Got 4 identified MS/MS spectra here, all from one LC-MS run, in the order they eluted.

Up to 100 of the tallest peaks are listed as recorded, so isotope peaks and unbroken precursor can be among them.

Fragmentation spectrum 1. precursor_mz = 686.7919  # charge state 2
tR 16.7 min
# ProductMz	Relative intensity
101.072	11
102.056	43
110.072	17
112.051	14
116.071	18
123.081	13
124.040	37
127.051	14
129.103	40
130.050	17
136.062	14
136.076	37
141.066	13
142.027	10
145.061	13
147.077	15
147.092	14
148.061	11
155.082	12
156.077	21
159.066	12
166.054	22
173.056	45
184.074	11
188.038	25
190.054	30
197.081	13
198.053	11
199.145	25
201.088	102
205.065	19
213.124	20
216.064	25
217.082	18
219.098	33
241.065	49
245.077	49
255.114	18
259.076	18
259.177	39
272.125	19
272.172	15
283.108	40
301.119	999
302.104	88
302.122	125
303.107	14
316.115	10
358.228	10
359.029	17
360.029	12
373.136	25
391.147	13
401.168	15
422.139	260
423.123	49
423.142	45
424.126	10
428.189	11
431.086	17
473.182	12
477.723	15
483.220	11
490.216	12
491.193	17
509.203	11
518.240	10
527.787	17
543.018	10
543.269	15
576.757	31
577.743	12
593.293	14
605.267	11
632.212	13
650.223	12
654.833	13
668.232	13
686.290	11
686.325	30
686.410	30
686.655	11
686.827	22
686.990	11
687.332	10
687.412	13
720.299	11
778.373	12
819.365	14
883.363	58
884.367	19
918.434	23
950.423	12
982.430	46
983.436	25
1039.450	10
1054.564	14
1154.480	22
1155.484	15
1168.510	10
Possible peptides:
1. GM(ox)GQKDSYVGDEA, probability 90%
Molecular formula: C55H85N15O24S
Cleavages seen: 7 of 12
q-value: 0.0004
Observed mass: 1371.569 Da
Matched peaks:
mz,ion
101.072,imm(Q)
102.056,imm(E)
136.076,imm(Y)
141.066,b2-CH4SO
201.088,y2-H2O
205.065,b2
219.098,y2
316.115,y3-H2O
373.136,y4-H2O
391.147,y4
483.220,y9-H2O++
490.216,y5
518.240,b5
577.743,b11++
720.299,b7
819.365,b8-CH4SO
883.363,b8
884.367,b8 isotope
918.434,b9-CH4SO
982.430,b9
983.436,b9 isotope
1039.450,b10
1154.480,b11
1155.484,b11 isotope
1168.510,y11

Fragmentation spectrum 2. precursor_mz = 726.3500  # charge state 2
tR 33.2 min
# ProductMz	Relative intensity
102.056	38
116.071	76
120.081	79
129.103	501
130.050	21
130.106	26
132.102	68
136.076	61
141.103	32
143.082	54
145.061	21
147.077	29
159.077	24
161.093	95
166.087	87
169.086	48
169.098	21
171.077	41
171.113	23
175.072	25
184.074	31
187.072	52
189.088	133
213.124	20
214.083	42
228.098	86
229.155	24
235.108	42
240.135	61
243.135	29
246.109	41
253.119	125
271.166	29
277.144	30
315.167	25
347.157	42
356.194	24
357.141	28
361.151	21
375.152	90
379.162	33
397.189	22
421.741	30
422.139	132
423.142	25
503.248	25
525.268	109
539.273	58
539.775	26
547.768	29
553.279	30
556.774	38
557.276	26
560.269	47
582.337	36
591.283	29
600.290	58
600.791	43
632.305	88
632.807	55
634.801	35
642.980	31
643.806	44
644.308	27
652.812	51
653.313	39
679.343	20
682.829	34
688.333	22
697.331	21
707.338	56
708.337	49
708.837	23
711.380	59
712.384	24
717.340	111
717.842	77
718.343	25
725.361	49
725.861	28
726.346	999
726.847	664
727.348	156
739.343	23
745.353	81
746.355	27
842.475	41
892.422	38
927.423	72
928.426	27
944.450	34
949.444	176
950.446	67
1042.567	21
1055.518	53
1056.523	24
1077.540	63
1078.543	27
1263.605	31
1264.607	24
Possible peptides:
1. STGEKGFGYKGSSF, probability 99%
Molecular formula: C65H94N16O22
Cleavages seen: 13 of 13
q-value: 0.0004
Protein: Peptidyl-prolyl cis-trans isomerase A (Ppia, P17742)
Observed mass: 1450.685 Da
Matched peaks:
mz,ion
102.056,imm(E)
120.081,imm(F)
136.076,imm(Y)
145.061,internal GS
147.077,internal SS-CO
159.077,internal TG
161.093,a2
166.087,y1
171.077,b2-H2O
175.072,internal SS
187.072,internal GE
189.088,b2
228.098,b3-H2O
235.108,y2-H2O
246.109,b3
253.119,y2
315.167,internal GEK
347.157,a4
357.141,b4-H2O
375.152,b4
379.162,y4-H2O
503.248,b5
525.268,y5
539.273,y10++
539.775,y10++ isotope
547.768,b11-H2O++
556.774,b11++
557.276,b11++ isotope
560.269,b6
591.283,b12-H2O++
600.290,b12++
600.791,b12++ isotope
632.305,y12++
632.807,y12++ isotope
634.801,b13-H2O++
643.806,b13++
644.308,b13++ isotope
679.343,a7
682.829,y13++
688.333,y6
707.338,b7
708.337,b7 isotope
717.340,p-H2O++
717.842,p-H2O++ isotope
718.343,p-H2O++ 2nd isotope
726.346,p++
726.847,p++ isotope
727.348,p++ 2nd isotope
745.353,y7
746.355,y7 isotope
892.422,y8
927.423,b9
928.426,b9 isotope
949.444,y9
950.446,y9 isotope
1055.518,b10
1056.523,b10 isotope
1077.540,y10
1078.543,y10 isotope
1263.605,y12
1264.607,y12 isotope

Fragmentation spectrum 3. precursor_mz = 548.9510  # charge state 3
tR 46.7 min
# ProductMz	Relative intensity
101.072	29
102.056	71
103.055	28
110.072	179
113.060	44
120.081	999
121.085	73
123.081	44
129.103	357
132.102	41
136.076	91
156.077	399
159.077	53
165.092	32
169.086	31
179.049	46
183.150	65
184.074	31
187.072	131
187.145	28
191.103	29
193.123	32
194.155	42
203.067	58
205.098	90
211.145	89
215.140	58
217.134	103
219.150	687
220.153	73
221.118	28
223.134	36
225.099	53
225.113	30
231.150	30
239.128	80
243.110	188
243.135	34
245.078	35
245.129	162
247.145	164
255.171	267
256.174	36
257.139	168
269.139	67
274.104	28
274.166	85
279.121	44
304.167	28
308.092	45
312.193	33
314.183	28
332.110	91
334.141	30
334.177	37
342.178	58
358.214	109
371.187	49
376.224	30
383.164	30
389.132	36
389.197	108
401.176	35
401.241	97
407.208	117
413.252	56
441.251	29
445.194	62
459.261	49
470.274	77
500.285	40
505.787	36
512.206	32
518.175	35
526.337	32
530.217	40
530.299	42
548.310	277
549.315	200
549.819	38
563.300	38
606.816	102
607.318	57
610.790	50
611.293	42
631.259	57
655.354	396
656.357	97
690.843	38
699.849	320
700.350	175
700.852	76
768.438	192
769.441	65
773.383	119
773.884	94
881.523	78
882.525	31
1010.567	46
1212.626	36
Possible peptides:
1. VFGESDELIGQKVSH, probability 99%
Molecular formula: C72H113N19O25
Cleavages seen: 13 of 14
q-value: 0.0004
Protein: Triosephosphate isomerase (Tpi1, P17751)
Observed mass: 1643.831 Da
Matched peaks:
mz,ion
101.072,imm(Q)
102.056,imm(E)
110.072,imm(H)
120.081,imm(F)
121.085,imm(F) isotope
156.077,y1
159.077,internal GE-CO
187.072,internal GE
203.067,internal SD
205.098,internal FG
215.140,internal EL-CO
219.150,a2
220.153,a2 isotope
225.099,y2-H2O
243.110,y2
243.135,internal EL
245.078,internal DE
247.145,b2
274.104,internal GES
304.167,b3
314.183,internal GQK
332.110,internal ESD
334.141,internal FGE
342.178,y3
389.132,internal GESD
413.252,internal GQKV
445.194,internal SDEL
470.274,y4
505.787,y9++
563.300,y10++
606.816,y11++
607.318,y11++ isotope
655.354,y6
656.357,y6 isotope
690.843,y13-H2O++
699.849,y13++
700.350,y13++ isotope
700.852,y13++ 2nd isotope
768.438,y7
769.441,y7 isotope
773.383,y14++
773.884,y14++ isotope
881.523,y8
882.525,y8 isotope
1010.567,y9
1212.626,y11

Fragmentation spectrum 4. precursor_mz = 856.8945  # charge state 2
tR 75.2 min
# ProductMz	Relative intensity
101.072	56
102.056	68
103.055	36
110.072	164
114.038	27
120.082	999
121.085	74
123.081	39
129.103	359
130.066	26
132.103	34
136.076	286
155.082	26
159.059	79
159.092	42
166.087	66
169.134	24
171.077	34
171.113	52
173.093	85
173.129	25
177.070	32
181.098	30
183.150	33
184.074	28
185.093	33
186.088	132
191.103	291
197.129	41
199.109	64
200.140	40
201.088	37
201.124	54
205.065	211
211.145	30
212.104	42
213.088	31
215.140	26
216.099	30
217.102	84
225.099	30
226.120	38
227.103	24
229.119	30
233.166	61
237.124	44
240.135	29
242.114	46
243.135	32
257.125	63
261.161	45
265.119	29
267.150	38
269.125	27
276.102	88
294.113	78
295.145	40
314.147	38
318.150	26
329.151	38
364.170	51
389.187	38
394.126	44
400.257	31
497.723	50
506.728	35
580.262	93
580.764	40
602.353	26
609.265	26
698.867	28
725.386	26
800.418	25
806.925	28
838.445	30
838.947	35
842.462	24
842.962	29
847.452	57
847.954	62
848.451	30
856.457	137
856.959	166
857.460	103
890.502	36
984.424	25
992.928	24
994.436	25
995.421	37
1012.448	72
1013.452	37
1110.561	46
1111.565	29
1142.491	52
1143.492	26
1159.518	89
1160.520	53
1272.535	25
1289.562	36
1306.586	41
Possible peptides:
1. ANAGPNTNGSQFFICTA, probability 99%
Molecular formula: C73H109N21O25S
Cleavages seen: 8 of 16
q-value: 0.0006
Protein: Peptidyl-prolyl cis-trans isomerase A (Ppia, P17742)
Observed mass: 1711.774 Da
Matched peaks:
mz,ion
101.072,imm(Q)
120.082,imm(F)
121.085,imm(F) isotope
173.093,y2-H2O
186.088,b2
191.103,y2
226.120,internal AGP
257.125,b3
269.125,internal GPN
276.102,y3-H2O
294.113,y3
314.147,b4
318.150,internal ICT
364.170,internal FIC
389.187,y4-H2O
609.265,b7-NH3
994.436,b11-H2O
995.421,b11-NH3
1012.448,b11
1013.452,b11 isotope
1142.491,b12-NH3
1143.492,b12-NH3 isotope
1159.518,b12
1160.520,b12 isotope
1289.562,b13-NH3
1306.586,b13

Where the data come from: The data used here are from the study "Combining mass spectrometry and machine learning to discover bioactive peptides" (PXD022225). Sample species: Mus musculus. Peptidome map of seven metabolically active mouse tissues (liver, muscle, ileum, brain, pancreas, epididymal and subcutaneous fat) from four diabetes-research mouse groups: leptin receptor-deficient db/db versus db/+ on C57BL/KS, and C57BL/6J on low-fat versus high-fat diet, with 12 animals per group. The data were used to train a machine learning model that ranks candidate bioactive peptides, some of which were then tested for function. Sample details: material: brain; strain: C57BL/KS; genotype: Lepr db/+; health: lean control; time: age 15 weeks. No protease digestion was performed before the peptides were measured. Fragmentation | HCD.